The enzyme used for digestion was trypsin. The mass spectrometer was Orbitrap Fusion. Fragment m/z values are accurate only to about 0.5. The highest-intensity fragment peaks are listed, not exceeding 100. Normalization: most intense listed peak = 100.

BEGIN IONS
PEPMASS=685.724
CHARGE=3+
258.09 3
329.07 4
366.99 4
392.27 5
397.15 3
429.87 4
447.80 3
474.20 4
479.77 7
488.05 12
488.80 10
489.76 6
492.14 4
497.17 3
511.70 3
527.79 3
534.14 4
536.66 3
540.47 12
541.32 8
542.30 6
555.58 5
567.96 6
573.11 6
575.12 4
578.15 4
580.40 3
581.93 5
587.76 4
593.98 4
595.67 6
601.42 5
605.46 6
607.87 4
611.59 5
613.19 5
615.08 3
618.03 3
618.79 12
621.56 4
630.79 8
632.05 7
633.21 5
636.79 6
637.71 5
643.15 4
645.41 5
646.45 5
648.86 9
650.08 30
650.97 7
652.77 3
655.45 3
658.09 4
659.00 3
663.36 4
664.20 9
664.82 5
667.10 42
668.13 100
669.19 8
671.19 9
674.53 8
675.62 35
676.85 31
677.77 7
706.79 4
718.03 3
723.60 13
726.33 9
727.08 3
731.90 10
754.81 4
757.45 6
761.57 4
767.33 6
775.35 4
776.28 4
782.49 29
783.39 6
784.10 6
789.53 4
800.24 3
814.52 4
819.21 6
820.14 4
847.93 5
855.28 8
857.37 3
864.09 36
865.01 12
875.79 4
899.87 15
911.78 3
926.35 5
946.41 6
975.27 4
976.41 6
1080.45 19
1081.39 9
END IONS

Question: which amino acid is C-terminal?
K = lysine.

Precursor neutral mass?
From (m/z − 1.00728) × 3 we get 2054.150 Da.

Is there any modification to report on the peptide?
No modifications to list.

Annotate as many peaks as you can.
864.09,y17^2
675.62,y14^2
650.08,b13^2
782.49,y16^2
1080.45,y12
899.87,y18^2
618.79,y13^2
731.90,y15^2
1081.39,y12+i
855.28,y17-18^2
258.09,b3

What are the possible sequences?
1. SGLAYTILRPGGLLTGPPSGK (99%)

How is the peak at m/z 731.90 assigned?
Ion: y15^2. m/z: 731.90. Corresponds to the last 15 residues (ILRPGGLLTGPPSGK), charge 2+.